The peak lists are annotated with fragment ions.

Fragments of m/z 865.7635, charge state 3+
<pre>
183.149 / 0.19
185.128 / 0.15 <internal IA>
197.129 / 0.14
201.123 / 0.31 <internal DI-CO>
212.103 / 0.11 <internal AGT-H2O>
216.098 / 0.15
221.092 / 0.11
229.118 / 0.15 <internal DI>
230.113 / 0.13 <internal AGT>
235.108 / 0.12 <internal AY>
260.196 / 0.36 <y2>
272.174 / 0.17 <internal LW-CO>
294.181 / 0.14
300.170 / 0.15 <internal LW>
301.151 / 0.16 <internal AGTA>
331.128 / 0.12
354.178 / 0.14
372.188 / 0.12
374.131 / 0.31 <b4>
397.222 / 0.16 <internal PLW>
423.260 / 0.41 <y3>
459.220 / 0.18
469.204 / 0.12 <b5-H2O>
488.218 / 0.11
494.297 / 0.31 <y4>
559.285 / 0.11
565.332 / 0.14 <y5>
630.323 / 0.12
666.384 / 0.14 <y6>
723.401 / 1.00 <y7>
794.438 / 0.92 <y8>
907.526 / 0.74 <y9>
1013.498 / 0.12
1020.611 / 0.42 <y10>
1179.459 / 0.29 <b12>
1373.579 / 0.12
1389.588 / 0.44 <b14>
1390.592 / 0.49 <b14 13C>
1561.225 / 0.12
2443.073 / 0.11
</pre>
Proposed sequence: GNSDIGSGFNDDPLWLIAGTAAYLK - 50%; or GNSDIGSGFNDDPLWLIAGTAAYIK - 50%
Mass alone cannot separate the I and L versions.
Measured neutral mass: 2594.269 Da

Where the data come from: Digestion: trypsin. MS/MS on Q Exactive, fragmentation by HCD.